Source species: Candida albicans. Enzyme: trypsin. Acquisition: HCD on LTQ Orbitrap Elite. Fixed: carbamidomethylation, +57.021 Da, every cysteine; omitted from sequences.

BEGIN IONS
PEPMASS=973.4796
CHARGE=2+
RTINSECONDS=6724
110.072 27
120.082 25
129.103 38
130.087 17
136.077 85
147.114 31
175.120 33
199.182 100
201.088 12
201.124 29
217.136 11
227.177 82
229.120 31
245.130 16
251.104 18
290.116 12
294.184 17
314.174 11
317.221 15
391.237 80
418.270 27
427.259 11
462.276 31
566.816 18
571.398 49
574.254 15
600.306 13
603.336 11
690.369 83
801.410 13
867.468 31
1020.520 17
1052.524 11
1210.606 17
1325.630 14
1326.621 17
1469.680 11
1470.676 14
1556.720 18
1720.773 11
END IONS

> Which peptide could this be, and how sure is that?
IIYSGSN[Deamidated]GTSFQPMAPFK, probability 99%

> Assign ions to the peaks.
imm. F at 120.082; y1-18 at 129.103; y1-17 at 130.087; imm. Y at 136.077; y1 at 147.114; a2 at 199.182; int PF-28 at 217.136; b2 at 227.177; int PF at 245.130; int YS at 251.104; y2 at 294.184; y3 at 391.237; y4 at 462.276; y6 at 690.369; y7-17 at 801.410; y9 at 1052.524; y11 at 1210.606; y12 at 1325.630; y14 at 1469.680; y14 isotope at 1470.676; y15 at 1556.720

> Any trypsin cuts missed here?
Missed cleavages: none.

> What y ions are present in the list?
y1, y2, y3, y4, y6, y9, y11, y12, y14 and y15.

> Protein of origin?
isoleucine--tRNA ligase (CAALFM_CR03400WA, A0A1D8PSG5), residues 609 to 626.

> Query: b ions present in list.
b2.